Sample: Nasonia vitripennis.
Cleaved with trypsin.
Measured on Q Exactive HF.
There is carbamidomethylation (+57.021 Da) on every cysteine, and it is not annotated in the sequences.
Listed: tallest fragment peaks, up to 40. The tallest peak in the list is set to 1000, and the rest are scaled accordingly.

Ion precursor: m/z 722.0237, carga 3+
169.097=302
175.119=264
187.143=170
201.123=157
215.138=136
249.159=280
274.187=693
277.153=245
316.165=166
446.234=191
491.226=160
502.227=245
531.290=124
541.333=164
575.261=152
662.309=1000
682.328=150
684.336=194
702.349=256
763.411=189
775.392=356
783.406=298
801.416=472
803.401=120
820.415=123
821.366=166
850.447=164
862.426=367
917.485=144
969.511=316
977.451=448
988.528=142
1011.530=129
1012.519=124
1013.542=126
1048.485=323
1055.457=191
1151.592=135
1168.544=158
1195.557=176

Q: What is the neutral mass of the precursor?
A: Taking the proton mass 1.00728 off the m/z and then multiplying by 3 gives 2163.049 Da.

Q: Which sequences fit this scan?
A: {"EMKDVVVPAFADSISEGDVR": 0.99}

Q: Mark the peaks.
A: y1 at 175.119, y2 at 274.187, y4 at 446.234, y6 at 662.309, y7 at 775.392, y8 at 862.426, y9 at 977.451, y10 at 1048.485, y11 at 1195.557, y13(2+) at 682.328, b6 at 702.349, b7 at 801.416, b9 at 969.511, b6-H2O at 684.336, b7-H2O at 783.406, internal-PA at 169.097, internal-SI at 201.123, internal-PAF at 316.165, internal-PAFAD at 502.227

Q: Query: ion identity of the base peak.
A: Ion y6 is the peak at m/z 662.309: the last 6 residues (SEGDVR), charge 1+.

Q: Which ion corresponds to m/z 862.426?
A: The annotation at m/z 862.426 is y8, which stands for the last 8 residues (SISEGDVR), charge 1+.

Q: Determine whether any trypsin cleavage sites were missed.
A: 1: after K3.